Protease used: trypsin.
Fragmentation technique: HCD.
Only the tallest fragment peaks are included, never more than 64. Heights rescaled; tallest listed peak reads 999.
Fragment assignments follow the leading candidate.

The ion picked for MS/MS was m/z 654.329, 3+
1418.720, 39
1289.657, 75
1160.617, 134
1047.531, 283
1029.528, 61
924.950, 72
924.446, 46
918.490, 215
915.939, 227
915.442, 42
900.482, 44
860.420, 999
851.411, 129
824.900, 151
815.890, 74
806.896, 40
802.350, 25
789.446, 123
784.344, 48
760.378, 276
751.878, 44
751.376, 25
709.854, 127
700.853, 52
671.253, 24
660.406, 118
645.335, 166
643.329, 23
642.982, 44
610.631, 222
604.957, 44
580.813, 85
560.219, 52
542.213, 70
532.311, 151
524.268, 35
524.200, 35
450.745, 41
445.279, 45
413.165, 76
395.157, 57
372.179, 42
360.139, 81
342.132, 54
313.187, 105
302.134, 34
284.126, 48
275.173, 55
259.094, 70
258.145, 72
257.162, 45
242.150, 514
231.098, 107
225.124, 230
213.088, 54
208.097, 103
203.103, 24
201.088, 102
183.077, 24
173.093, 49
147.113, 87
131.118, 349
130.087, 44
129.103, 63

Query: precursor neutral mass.
First m/z − 1.00728, then × 3: 1959.965 Da.

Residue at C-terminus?
That is lysine (K).

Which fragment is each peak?
y1 +K	147.113
y2 +Q	275.173
y4 +GL	445.279
y5 +S	532.311
y6 +K	660.406
y7 +E	789.446
y8 +E	918.490
y9 +E	1047.531
y9(2+)	524.268
y10 +L	1160.617
y10(2+)	580.813
y11 +E	1289.657
y11(2+)	645.335
y12 +E	1418.720
y12(2+)	709.854
y13(2+) +T	760.378
y14(2+) +E	824.900
y15(2+) +A	860.420
y16(2+) +Q	924.446
b2 +LQ	242.150
b3 +A	313.187
y1-H2O	129.103
y1-NH3	130.087
y2-H2O	257.162
y2-NH3	258.145
y8-H2O	900.482
y8-H2O(2+)	450.745
y9-H2O	1029.528
y12-H2O(2+)	700.853
y13-H2O(2+)	751.376
y14-H2O(2+)	815.890
y15-H2O(2+)	851.411
y16-H2O(2+)	915.442
y16-NH3(2+)	915.939
b2-NH3	225.124
b7-NH3	784.344
internal AE-CO	173.093
internal AE-H2O	183.077
internal AE	201.088
internal ET-CO	203.103
internal ET-H2O	213.088
internal ET	231.098
internal EE	259.094
internal AET-H2O	284.126
internal AET	302.134
internal ETE-H2O	342.132
internal ETE	360.139
internal EEL	372.179
y13-H2O(2+) iso1	751.878
y16(2+) iso1	924.950

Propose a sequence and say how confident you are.
LQAETEELEEEKSGLQK 0.99

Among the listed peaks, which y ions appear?
y1, y2, y4, y5, y6, y7, y8, y9, y10, y11, y12, y13, y14, y15 and y16.

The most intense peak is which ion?
Identity of m/z 860.420: y15(2+) - the last 15 residues (AETEELEEEKSGLQK), charge 2+.

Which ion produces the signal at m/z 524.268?
You are looking at y9(2+) at m/z 524.268, which corresponds to the last 9 residues (EEEKSGLQK), charge 2+.

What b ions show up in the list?
b2 and b3.